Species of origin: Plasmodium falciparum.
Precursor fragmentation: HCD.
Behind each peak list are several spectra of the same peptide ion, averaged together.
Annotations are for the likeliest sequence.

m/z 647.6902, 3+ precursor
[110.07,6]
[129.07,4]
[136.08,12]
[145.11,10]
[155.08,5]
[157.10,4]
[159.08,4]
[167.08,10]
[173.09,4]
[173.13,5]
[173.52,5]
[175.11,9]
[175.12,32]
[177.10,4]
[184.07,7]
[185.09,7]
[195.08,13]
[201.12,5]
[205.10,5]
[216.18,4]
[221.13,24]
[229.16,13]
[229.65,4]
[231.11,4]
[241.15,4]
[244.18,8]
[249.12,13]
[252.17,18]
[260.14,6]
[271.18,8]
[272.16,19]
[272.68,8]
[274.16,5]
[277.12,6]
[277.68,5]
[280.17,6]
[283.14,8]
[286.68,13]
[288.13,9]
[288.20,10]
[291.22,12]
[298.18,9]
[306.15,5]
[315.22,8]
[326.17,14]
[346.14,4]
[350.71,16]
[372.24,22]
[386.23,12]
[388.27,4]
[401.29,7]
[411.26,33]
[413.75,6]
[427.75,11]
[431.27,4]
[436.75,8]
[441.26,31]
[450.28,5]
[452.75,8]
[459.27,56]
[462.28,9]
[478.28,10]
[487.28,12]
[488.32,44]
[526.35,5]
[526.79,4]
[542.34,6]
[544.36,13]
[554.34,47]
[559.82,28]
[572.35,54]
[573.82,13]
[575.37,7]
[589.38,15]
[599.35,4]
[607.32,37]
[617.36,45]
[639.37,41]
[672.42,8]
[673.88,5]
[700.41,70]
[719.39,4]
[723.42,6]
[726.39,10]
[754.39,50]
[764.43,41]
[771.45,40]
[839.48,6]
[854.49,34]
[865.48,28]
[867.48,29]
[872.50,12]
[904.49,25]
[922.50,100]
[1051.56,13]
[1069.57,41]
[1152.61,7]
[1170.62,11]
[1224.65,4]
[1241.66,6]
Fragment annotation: 175.12 y1; 288.20 y2; 401.29 y3; 488.32 y4; 617.36 y5; 764.43 y6; 865.48 y7; 922.50 y8; 1069.57 y9; 1170.62 y10; 1241.66 y11; 244.18 b1; 372.24 b2; 459.27 b3; 572.35 b4; 700.41 b5; 771.45 b6; 872.50 b7; 271.18 y2-NH3; 599.35 y5-H2O; 904.49 y8-H2O; 452.75 y8-H2O++; 1051.56 y9-H2O; 1152.61 y10-H2O; 441.26 b3-H2O; 554.34 b4-H2O; 854.49 b7-H2O; 216.18 a1; 431.27 a3; 544.36 a4; 672.42 a5; 155.08 internal-AT-H2O; 159.08 internal-GT; 173.09 internal-AT; 173.13 internal-SL-CO; 177.10 internal-FG-CO; 201.12 internal-SL; 205.10 internal-FG; 221.13 internal-TF-CO; 231.11 internal-TF-H2O; 249.12 internal-TF; 277.12 internal-FE; 288.13 internal-TFG-H2O; 306.15 internal-TFG; 145.11 intact tag
Peptide: [iTRAQ4plex]-VQSLQATFGTFESILR, probability 99%
Modifications: an iTRAQ 4-plex tag on the N-terminus
Monoisotopic mass: 1940.0489 Da
Intensity explained: 60%
Bonds covered: 15 of 15
Order not shown by the fragments: none